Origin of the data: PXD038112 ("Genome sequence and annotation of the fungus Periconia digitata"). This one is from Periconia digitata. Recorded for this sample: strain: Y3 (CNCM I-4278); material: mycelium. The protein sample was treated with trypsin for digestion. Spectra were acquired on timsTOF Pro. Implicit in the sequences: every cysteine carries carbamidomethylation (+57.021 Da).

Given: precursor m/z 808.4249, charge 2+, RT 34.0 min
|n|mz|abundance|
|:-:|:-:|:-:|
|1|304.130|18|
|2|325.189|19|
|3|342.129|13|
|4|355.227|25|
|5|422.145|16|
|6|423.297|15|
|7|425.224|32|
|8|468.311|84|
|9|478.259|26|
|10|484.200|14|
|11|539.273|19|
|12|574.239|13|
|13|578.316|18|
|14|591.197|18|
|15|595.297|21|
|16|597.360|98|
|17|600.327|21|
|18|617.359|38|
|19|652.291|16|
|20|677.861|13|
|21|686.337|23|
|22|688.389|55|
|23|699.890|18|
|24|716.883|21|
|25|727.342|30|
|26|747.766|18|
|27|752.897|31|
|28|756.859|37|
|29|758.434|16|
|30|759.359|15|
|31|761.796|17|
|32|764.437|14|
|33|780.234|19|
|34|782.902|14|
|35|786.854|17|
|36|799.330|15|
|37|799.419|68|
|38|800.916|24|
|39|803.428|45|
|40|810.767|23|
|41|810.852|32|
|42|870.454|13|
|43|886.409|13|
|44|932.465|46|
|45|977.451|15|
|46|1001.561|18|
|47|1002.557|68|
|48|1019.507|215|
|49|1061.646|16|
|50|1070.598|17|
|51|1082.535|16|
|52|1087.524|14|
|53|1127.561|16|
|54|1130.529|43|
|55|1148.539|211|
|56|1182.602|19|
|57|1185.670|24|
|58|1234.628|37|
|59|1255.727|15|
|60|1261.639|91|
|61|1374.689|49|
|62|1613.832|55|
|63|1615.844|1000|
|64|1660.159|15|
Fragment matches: y5 617.359; y6 688.389; y7 803.428; y8 932.465; y9 1019.507; y10 1148.539; y11 1261.639; y12 1374.689; b3 355.227; b4 468.311; b5 597.360; y5-NH3 600.327; y10-H2O 1130.529; b11-NH3 1182.602; parent-H2O 2+ 799.419; parent 1615.844
Peptide call: LQLLESEDASLLER (confidence 99%)
Chemical formula: C69H118N18O26
Calculated mass: 1614.8465 Da
Explained intensity: 68%
Cleavages seen: 8 of 13
Protein's organism: Periconia digitata
Neutral mass: 1614.835 Da
Termini: one end was not made by the enzyme
Residues whose order the peaks leave open: L1-Q2, S10-R14